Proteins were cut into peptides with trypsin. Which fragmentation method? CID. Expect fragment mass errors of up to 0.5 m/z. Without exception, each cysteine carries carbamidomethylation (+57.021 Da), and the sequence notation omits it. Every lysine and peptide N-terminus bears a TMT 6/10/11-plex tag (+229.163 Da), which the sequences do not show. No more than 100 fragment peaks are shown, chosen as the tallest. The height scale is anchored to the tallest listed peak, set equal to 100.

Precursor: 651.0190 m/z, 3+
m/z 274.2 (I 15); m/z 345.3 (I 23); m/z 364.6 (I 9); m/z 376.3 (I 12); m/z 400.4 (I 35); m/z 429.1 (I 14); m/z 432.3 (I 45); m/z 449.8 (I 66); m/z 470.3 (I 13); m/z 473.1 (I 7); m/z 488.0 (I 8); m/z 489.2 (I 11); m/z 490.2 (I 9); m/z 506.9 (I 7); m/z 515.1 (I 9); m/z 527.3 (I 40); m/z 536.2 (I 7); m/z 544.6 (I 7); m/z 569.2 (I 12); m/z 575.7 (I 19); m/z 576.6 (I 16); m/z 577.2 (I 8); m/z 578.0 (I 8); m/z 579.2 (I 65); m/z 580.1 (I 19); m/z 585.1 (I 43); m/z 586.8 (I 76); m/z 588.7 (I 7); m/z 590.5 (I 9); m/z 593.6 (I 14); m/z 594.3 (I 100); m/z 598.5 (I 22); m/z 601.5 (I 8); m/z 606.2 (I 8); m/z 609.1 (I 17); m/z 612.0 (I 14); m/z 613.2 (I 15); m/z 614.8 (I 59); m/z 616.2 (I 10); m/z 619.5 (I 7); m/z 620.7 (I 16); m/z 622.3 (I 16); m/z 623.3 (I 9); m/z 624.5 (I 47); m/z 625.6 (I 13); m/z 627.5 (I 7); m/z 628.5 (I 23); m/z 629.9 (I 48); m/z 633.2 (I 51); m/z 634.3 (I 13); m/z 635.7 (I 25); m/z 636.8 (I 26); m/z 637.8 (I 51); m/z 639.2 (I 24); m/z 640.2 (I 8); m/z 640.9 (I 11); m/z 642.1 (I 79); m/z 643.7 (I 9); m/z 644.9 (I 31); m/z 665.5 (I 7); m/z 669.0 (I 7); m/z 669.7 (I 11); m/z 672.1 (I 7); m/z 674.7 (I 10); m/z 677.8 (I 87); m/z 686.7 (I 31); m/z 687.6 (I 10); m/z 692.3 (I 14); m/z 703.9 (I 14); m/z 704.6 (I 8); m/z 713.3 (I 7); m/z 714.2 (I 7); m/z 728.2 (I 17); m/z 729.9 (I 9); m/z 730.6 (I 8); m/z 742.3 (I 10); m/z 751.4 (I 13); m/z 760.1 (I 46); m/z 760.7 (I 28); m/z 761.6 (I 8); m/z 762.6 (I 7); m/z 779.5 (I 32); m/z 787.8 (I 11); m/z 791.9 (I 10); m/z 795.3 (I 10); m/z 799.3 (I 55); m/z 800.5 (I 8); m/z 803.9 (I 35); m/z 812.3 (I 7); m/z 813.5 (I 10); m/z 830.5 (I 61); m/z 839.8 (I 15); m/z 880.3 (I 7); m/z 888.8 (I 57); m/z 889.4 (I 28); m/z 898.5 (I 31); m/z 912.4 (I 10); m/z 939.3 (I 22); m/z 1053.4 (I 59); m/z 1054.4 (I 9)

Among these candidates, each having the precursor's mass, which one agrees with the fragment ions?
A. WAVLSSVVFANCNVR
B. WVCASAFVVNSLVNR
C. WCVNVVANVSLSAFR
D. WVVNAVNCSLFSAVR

Answer: D

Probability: 99%
What each peak is: 274.2 = y2; 345.3 = y3; 432.3 = y4; 470.3 = y8²⁺; 506.9 = b7²⁺; 515.1 = b2; 527.3 = y9²⁺; 579.2 = y5; 580.1 = y5 13C; 586.8 = b8²⁺; 644.9 = parent-H2O³⁺; 677.8 = b10-H2O²⁺; 686.7 = b10²⁺; 692.3 = y6; 779.5 = y7; 799.3 = b5; 800.5 = b5 13C; 803.9 = b12²⁺; 830.5 = b13-H2O²⁺; 888.8 = b14²⁺; 898.5 = b6; 939.3 = y8; 1053.4 = y9; 1054.4 = y9 13C